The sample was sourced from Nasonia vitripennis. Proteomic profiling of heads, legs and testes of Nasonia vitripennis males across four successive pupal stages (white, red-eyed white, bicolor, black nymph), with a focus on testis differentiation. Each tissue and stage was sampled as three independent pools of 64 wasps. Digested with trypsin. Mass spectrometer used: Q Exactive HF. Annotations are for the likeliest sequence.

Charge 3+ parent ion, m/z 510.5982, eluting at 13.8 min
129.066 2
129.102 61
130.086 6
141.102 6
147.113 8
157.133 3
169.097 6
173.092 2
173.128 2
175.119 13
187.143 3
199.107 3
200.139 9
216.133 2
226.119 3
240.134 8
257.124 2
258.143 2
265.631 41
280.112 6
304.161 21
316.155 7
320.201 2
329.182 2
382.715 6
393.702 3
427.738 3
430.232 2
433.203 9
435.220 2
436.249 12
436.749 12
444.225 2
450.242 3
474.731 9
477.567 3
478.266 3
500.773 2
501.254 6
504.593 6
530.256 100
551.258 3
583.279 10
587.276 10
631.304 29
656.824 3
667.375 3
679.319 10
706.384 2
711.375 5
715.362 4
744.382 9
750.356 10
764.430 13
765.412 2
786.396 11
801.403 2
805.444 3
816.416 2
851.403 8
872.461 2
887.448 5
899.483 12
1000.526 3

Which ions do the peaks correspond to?
| m/z | ion |
|---|---|
| 175.119 | y1 +R |
| 304.161 | y2 +E |
| 433.203 | y3 +E |
| 530.256 | y4 +P |
| 265.631 | y4^2 |
| 631.304 | y5 +T |
| 316.155 | y5^2 |
| 744.382 | y6 +L |
| 200.139 | b2 +AK |
| 329.182 | b3 +E |
| 715.362 | b6 +KEE |
| 786.396 | b7 +A |
| 393.702 | b7^2 |
| 899.483 | b8 +L |
| 450.242 | b8^2 |
| 1000.526 | b9 +T |
| 500.773 | b9^2 |
| 656.824 | y11-H2O^2 |
| 504.593 | parent-H2O^3 |
| 199.107 | internal TP |
| 240.134 | internal KE-H2O |
| 258.143 | internal KE |

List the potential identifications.
AKEKEEALTPEER 0.99
Another precursor seems to contribute: APTAQSSMAR [z=2] - b2 169.097, y5 551.258, y6 679.319, y7 750.356, y8 851.403